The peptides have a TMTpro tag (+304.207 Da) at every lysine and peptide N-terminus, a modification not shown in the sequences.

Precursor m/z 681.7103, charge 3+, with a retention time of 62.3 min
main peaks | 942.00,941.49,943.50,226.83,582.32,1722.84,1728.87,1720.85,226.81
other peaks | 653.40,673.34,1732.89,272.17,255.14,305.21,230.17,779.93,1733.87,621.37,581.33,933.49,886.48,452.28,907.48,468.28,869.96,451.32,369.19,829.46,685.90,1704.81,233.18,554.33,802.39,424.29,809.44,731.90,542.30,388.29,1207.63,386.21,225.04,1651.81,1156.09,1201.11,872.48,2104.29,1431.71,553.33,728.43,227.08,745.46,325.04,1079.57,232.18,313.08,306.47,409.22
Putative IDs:
* FEVEKEMGVNPR	99%
Calculated mass: 2042.1116 Da; Error: -1.2 ppm; Share of listed intensity explained: 20%; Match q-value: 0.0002; Protein: Putative stress-induced protein OsmC (Bd0298, Q6MR03); Protein positions: 74-85; Protein's organism: Bdellovibrio bacteriovorus
Fragment matches: 272.17 y2+ | 386.21 y3+ | 542.30 y5+ | 673.34 y6+ | 802.39 y7+ | 731.90 y10++ | 452.28 b1+ | 581.33 b2+ | 809.44 b4+ | 621.37 b5++ | 685.90 b6++ | 779.93 b8++ | 829.46 b9++ | 886.48 b10++ | 255.14 y2-NH3+ | 369.19 y3-NH3+ | 424.29 a1+ | 553.33 a2+ | 305.21 tag ion

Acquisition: The origin of the sample is Bdellovibrio bacteriovorus HD100. Recorded for this sample: strain: HD100 and K-12 MG1655; material: cell pellet; genotype: wild type; medium: Ca/HEPES buffer. Digested with trypsin. The instrument was Orbitrap Fusion Lumos.